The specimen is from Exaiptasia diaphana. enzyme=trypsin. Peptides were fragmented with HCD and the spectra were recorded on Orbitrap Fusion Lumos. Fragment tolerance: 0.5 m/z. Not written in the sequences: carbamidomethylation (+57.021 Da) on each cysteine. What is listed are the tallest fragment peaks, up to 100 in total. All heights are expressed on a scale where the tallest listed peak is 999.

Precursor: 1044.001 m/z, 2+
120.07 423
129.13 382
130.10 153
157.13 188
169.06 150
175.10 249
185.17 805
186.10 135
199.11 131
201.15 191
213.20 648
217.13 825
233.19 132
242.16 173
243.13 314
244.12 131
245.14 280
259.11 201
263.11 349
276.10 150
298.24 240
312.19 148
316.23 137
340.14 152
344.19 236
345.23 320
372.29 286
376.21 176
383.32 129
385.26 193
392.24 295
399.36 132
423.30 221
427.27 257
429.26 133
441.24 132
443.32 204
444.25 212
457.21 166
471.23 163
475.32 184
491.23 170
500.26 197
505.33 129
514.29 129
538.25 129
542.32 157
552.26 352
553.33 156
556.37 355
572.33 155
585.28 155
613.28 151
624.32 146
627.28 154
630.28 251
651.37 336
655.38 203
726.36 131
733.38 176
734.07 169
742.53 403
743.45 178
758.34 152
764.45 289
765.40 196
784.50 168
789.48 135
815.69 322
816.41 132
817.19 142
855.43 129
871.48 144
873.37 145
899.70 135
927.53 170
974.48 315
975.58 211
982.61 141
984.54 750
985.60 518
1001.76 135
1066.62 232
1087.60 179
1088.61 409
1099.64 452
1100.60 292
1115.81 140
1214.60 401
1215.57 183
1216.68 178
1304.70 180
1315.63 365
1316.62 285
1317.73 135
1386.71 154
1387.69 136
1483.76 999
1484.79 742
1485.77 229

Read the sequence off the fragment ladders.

Precursor at m/z 1044.001 and 2+, hence neutral mass 2085.987 Da.

The y ions, taken from the C-terminus, build up from water plus a proton (19.018):
y1 175.10: +156.08 = R
y2 276.10: +101.00 = T
y3 423.30: +147.20 = F
y4 552.26: +128.96 = E
y5 651.37: +99.11 = V
y6 764.45: +113.08 = L/I
y7 927.53: +163.08 = Y
y8 984.54: +57.01 = G
y9 1099.64: +115.10 = D
y10 1214.60: +114.96 = D
y11 1315.63: +101.03 = T
y12 1386.71: +71.08 = A
y13 1483.76: +97.05 = P
From: last y ion; to: whole peptide (MH+); difference: 603.23 = residues left unassigned

b ladder from the N-terminus, baseline proton = 1.007:
b2 213.20: +212.19 = possibly D + P, or L/I + V (order not shown)
b4 475.32: +262.12 = possibly D + F, or D + M(+15.99), or M + M, or V + Y (order not shown)
b(n) 873.37: +398.05 = residues left unassigned

Between the cleavages of b 475.32 and y 1483.76, by the precursor mass: 128.92 = E

What the steps support is [gap 212.19][gap 262.12]EPATDDGYLVEFTR; they leave the rest open. Any L could be I.

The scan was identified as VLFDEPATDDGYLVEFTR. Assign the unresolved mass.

Gap 212.19 -> VL (212.152)
Gap 262.12 -> FD (262.095)
Total: 2085.990 Da calculated, 2085.987 Da from the precursor.

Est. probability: 99%
Peak annotations:
- 1483.76: y13
- 185.17: a2
- 984.54: y8
- 1484.79: y13 M+1
- 213.20: b2
- 985.60: y8 M+1
- 1099.64: y9
- 120.07: immonium F
- 742.53: y13 2+
- 1214.60: y10
- 1315.63: y11
- 552.26: y4
- 651.37: y5
- 1100.60: y9 M+1
- 764.45: y6
- 1316.62: y11 M+1
- 175.10: y1
- 423.30: y3
- 157.13: y1-H2O
- 475.32: b4
- 1215.57: y10 M+1
- 927.53: y7
- 457.21: b4-H2O
- 553.33: y4 M+1
- 1386.71: y12
- 276.10: y2
- 873.37: b8
- 1387.69: y12 M+1
- 855.43: b8-H2O